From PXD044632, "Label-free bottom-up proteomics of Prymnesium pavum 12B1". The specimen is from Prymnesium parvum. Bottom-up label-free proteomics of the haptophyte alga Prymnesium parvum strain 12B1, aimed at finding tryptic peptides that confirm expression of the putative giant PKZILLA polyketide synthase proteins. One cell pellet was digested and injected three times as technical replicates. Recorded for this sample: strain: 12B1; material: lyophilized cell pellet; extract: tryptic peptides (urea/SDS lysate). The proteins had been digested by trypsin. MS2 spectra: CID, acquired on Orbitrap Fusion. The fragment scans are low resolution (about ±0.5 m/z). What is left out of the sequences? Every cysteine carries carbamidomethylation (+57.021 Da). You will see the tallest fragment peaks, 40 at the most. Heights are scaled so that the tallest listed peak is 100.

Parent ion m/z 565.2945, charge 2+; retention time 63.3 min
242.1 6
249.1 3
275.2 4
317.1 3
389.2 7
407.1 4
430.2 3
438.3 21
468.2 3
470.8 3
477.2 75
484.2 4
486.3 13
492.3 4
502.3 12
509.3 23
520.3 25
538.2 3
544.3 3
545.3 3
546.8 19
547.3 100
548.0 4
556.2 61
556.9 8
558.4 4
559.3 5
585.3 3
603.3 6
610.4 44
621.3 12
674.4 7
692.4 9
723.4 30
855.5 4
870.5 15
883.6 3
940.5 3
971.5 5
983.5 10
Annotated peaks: 275.2 [y2], 438.3 [y3], 509.3 [y4], 610.4 [y5], 723.4 [y6], 870.5 [y7], 971.5 [y8], 486.3 [y8++], 407.1 [b4], 520.3 [b5], 621.3 [b6], 692.4 [b7], 855.5 [b8], 983.5 [b9], 477.2 [y8-H2O++], 242.1 [b3-H2O], 389.2 [b4-H2O], 502.3 [b5-H2O], 603.3 [b6-H2O], 674.4 [b7-H2O], 556.2 [p-H2O++]
Sequences that fit:
1. ASTFLTAYQK | very strong
Modifications: none
Monoisotopic mass: 1128.5815 Da
Precursor mass error: -6.3 ppm
Share of listed intensity explained: 68%
Cleavages seen: 8 of 9
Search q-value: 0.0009
Neutral mass: 1128.574 Da